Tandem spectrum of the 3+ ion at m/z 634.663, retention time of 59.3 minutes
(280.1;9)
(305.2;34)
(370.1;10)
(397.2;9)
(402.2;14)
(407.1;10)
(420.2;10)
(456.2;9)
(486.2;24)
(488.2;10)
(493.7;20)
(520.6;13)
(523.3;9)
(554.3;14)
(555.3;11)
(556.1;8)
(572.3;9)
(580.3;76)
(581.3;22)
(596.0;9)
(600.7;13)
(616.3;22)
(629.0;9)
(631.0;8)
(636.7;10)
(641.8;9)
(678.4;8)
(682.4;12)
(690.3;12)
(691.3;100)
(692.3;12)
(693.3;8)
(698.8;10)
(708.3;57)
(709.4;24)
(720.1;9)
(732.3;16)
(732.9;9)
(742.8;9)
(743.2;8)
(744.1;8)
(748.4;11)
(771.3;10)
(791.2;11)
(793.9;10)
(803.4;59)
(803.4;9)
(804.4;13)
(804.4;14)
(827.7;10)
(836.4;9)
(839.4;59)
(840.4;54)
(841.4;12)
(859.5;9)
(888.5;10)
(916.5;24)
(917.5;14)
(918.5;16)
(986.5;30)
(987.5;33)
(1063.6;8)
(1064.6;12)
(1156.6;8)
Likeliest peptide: LAMLGM[+15.9949]LGLFMQGFATGK
Reliability: 0.95
Could also be: none in contention
Mods: oxidation on M6
Theoretical neutral mass: 1900.9613 Da
Backbone bonds with an ion: 11 of 17
From protein: Chloroplast light-harvesting complex II protein Lhcbm3 (A4QPH9)
Residues whose order the peaks leave open: L1-A2, L4-G5, M6-L7, F14-A15, T16-K18
Labelled peaks:
- 691.3: y7-NH3
- 580.3: y6
- 803.4: b8
- 839.4: y8
- 708.3: y7
- 305.2: y3
- 986.5: y9
- 916.5: b9
- 486.2: b5
- 709.4: y7 isotope
- 581.3: y6 isotope
- 493.7: y9 2+
- 917.5: b9 isotope
- 690.3: b13 2+ or y7-H2O
- 692.3: y7-NH3 isotope
- 420.2: y8 2+
- 793.9: y15 2+
- 859.5: y16 2+
- 523.3: y5
- 1156.6: y11
- 1063.6: b10

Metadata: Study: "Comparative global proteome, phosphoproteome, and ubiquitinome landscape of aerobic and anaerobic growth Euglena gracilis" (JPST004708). The specimen is from Euglena gracilis. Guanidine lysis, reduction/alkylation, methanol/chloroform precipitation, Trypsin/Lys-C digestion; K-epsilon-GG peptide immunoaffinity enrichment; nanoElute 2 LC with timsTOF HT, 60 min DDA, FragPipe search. Protease: trypsin. Fragment tolerance: 0.5 m/z.